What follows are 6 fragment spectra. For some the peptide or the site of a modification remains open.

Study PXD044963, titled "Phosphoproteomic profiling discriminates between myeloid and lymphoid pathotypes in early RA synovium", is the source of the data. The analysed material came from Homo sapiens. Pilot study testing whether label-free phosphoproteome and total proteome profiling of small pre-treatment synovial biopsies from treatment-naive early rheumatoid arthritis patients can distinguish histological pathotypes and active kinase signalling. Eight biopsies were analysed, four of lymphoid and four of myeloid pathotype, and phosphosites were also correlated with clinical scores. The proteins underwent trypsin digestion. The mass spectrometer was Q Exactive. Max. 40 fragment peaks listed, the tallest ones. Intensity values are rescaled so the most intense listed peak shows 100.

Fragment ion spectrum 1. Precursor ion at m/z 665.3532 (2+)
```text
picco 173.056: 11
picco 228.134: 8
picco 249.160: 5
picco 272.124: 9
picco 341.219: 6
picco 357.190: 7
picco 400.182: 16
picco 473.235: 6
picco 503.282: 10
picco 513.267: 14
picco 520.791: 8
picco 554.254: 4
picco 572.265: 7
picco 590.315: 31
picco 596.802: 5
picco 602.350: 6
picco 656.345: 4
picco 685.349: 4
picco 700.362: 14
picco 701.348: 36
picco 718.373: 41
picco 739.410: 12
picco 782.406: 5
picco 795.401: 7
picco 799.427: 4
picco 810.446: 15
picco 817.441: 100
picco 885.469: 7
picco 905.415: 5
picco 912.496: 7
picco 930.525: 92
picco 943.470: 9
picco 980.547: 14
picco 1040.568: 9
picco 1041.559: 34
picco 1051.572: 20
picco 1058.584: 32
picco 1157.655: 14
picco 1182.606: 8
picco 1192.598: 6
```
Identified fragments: 817.44 (y7), 930.53 (y8 +I), 1058.58 (y9 +Q), 272.12 (b3 +AEA), 400.18 (b4 +Q), 513.27 (b5 +I), 799.43 (y7-H2O), 1040.57 (y9-H2O), 1041.56 (y9-NH3), 520.79 (y9-H2O^2), 656.35 (precursor-H2O^2), 228.13 (int(NL))
First choice: AEAQIAAK(cm)NLDK
Confidence: 35%
Could also be: another sequence or form [65%]

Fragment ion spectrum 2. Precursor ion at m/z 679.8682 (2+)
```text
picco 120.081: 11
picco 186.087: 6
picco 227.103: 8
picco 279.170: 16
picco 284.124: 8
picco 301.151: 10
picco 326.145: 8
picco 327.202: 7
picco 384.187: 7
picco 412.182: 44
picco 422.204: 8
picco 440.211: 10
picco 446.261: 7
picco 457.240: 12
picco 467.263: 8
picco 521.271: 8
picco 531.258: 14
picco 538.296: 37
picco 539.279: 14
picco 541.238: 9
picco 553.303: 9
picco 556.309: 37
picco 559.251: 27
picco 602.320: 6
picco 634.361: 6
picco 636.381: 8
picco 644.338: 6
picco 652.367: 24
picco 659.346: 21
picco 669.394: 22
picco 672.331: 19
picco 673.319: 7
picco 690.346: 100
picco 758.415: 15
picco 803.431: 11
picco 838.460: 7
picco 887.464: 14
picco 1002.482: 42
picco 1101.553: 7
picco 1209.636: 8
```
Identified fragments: 279.17 (y2 +FI), 690.35 (y6), 803.43 (y7 +I), 327.20 (b3 +VLN), 556.31 (b6 +ASA), 669.39 (b7 +I), 672.33 (y6-H2O), 673.32 (y6-NH3), 467.26 (b5-H2O), 538.30 (b6-H2O), 539.28 (b6-NH3), 652.37 (b7-NH3), 1209.64 (b12-H2O), 186.09 (int(NA)), 227.10 (int(PE)), 284.12 (int(PEG)), 412.18 (int(PEGQ)), 559.25 (int(PEGQF)), 120.08 (imm. F)
First choice: VLNASAIPEGQFI
Confidence: 90%

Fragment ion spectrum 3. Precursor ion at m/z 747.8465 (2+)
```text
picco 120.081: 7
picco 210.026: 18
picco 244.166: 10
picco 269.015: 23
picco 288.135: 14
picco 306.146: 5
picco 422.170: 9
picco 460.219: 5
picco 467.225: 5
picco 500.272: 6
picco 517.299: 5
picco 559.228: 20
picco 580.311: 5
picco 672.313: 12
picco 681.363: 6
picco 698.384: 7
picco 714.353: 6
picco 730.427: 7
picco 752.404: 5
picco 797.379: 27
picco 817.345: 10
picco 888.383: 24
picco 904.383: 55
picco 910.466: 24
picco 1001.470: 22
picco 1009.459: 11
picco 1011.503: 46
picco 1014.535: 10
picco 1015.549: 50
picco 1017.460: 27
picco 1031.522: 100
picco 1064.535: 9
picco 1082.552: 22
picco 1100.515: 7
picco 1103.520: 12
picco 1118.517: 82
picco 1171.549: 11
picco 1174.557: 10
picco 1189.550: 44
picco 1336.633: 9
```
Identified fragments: no assignments
First choice: unknown

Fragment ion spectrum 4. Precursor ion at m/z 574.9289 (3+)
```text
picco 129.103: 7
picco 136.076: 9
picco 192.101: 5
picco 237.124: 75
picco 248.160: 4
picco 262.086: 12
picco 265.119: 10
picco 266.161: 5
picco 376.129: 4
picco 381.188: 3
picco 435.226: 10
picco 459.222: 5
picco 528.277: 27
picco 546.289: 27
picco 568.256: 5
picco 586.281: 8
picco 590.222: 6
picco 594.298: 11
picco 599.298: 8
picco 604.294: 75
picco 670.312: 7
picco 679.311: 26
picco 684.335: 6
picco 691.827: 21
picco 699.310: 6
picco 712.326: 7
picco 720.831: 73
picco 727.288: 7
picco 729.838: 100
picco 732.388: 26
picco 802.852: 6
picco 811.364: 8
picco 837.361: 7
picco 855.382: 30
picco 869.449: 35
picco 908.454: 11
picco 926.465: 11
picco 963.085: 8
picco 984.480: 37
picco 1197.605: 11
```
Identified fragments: 248.16 (y2 +TK), 546.29 (y5 +PSN), 732.39 (y6 +K(cm)), 869.45 (y7 +H), 435.23 (y7^2), 984.48 (y8 +D), 1197.61 (y10 +NV), 599.30 (y10^2), 679.31 (y11^2 +C(cam)), 729.84 (y12^2 +T), 811.36 (y13^2 +Y), 265.12 (b2 +TY), 129.10 (y1-H2O), 528.28 (y5-H2O), 670.31 (y11-H2O^2), 720.83 (y12-H2O^2), 802.85 (y13-NH3^2), 237.12 (a2), 262.09 (int(TC(cam))), 376.13 (int(TC(cam)N)), 136.08 (imm. Y)
First choice: TYTC(cam)NVDHK(cm)PSNTK
Confidence: 70%
Could also be: another sequence or form [30%]

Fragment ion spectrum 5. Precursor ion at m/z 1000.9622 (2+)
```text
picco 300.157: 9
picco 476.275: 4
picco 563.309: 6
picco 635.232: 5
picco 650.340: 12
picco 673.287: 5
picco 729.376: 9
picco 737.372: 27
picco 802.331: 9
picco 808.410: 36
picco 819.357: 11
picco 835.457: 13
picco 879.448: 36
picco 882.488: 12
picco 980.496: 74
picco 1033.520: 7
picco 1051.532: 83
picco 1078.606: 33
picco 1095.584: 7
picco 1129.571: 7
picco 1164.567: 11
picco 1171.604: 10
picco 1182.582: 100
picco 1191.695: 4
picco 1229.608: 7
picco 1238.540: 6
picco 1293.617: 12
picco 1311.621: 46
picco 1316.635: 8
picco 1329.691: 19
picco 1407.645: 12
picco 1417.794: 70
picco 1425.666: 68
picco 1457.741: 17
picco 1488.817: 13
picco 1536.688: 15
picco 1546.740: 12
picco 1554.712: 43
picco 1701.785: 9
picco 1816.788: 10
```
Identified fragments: 476.28 (y4), 563.31 (y5 +S), 650.34 (y6 +S), 737.37 (y7 +S), 808.41 (y8 +A), 879.45 (y9 +A), 980.50 (y10 +T), 1051.53 (y11 +A), 1182.58 (y12 +M), 1311.62 (y13 +E), 1425.67 (y14 +N), 1554.71 (y15 +E), 1701.79 (y16 +F), 1816.79 (y17 +D), 300.16 (b3 +ALD), 819.36 (b7), 1033.52 (y11-H2O), 1164.57 (y12-H2O), 1293.62 (y13-H2O), 1407.65 (y14-H2O), 1536.69 (y15-H2O), 673.29 (b6-NH3), 802.33 (b7-NH3)
First choice: ALDFENEMATAASSSSLEK
Confidence: 99%

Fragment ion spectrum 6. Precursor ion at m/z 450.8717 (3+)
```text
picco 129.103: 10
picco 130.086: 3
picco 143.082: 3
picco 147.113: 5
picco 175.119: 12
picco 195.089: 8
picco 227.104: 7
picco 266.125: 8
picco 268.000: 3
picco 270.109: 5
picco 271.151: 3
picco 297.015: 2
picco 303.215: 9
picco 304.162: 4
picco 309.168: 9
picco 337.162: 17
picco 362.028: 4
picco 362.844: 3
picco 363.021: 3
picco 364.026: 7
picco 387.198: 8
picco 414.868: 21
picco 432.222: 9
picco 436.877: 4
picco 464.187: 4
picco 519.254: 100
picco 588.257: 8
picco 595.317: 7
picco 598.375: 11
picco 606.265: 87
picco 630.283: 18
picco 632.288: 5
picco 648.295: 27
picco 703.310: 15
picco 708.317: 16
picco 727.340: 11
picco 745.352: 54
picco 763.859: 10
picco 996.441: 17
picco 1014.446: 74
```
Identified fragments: 175.12 (y1 +R), 304.16 (y2 +Q(deam)), 432.22 (y3 +Q), 519.25 (y4 +S), 648.30 (y5 +E), 745.35 (y6 +P), 1014.45 (y9 +PGD), 143.08 (b2 +AA), 337.16 (b4 +GH), 606.27 (b7 +PGD), 630.28 (y5-H2O), 727.34 (y6-H2O), 996.44 (y9-H2O), 588.26 (b7-H2O), 309.17 (a4), 195.09 (int(GH)), 227.10 (int(PE)), 266.13 (int(AGH)), 270.11 (int(PGD))
First choice: AAGHPGDPESQQ(deam)R
Confidence: 95%